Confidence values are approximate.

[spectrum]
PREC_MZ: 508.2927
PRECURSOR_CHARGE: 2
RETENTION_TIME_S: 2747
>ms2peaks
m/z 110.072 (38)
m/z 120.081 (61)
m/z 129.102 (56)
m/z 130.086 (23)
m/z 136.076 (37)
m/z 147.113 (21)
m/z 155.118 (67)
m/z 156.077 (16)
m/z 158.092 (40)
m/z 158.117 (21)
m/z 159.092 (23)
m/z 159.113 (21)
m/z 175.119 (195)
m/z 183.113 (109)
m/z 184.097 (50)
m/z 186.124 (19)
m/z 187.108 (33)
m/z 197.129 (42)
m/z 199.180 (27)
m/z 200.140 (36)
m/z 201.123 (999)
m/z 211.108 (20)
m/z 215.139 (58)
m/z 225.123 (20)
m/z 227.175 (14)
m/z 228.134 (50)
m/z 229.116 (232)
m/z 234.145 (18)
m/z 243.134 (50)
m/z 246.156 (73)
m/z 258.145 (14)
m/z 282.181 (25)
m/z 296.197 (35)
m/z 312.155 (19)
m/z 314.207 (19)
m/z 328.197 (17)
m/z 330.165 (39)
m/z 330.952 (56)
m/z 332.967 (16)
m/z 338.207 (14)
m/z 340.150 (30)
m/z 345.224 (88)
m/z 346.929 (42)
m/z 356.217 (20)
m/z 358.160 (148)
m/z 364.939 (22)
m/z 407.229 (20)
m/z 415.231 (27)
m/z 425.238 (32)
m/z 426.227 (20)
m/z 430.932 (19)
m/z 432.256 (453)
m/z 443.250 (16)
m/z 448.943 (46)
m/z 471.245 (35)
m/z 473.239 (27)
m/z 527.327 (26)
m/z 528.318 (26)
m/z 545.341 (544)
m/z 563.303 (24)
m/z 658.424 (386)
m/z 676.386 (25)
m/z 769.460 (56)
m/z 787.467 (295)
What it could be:
1) N[Deamidated]LELLSVAR, 99%
Modified residues: deamidation on N1
Matched intensity: 79%
Cleavages seen: 7 of 8
Taxon: Homo sapiens
Neutral mass: 1014.571 Da
Peak labels:
* 158.092 = y1-NH3
* 159.113 = int. SV-CO
* 175.119 = y1
* 187.108 = int. SV
* 199.180 = int. LL-CO
* 201.123 = a2
* 211.108 = b2-H2O
* 215.139 = int. LE-CO
* 225.123 = int. LE-H2O
* 227.175 = int. LL
* 229.116 = b2
* 243.134 = int. LE
* 246.156 = y2
* 258.145 = int. SVA
* 296.197 = int. LLS-H2O
* 314.207 = int. LLS
* 328.197 = y3-NH3
* 330.165 = a3
* 338.207 = int. LEL-H2O
* 340.150 = b3-H2O
* 345.224 = y3
* 356.217 = int. LEL
* 358.160 = b3
* 415.231 = y4-NH3
* 432.256 = y4
* 443.250 = a4
* 471.245 = b4
* 527.327 = y5-H2O
* 528.318 = y5-NH3
* 545.341 = y5
* 658.424 = y6
* 769.460 = y7-H2O
* 787.467 = y7

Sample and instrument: The biological source of the sample is Homo sapiens. Digestion was done with trypsin. Fragmentation | HCD.